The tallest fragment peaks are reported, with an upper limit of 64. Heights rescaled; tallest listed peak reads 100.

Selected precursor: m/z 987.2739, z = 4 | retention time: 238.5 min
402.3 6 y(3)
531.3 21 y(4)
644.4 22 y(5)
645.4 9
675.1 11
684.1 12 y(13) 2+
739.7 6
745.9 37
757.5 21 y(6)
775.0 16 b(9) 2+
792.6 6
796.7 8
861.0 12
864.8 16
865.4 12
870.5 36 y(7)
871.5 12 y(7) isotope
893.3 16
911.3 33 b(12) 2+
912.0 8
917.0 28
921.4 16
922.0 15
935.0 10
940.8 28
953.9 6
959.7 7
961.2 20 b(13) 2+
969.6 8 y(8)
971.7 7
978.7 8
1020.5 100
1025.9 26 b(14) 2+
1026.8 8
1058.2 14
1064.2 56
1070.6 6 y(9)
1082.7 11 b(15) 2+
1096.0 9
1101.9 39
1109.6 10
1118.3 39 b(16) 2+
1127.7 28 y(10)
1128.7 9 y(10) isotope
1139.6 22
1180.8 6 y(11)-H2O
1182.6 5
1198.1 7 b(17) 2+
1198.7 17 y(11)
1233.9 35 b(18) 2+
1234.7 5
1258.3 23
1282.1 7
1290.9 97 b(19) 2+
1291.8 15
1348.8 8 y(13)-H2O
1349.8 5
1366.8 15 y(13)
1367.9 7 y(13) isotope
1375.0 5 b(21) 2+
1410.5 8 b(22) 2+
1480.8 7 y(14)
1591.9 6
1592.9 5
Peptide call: (tmt)-DVLFLK(tmt)DC(cam)VGSEVENAC(cam)ANPAAGTVILLENLR (prob. 0.99)
Monoisotopic mass: 3945.0746 Da
Matched intensity: 47%
Bonds covered: 18 of 31
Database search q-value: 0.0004
Protein: Phosphoglycerate kinase 1 (Pgk1, P16617)
Position in protein: 92-123
Protein's organism: Rattus norvegicus
Neutral mass: 3945.066 Da
Order taken from the database: D1-V9, G10-E12, P20-A21, N30-R32

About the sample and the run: The sample originates from Rattus norvegicus. Protein cleavage by trypsin. Tandem mass spectra were obtained on Orbitrap Fusion Lumos by means of CID fragmentation. The fragment scans are low resolution (about ±0.5 m/z).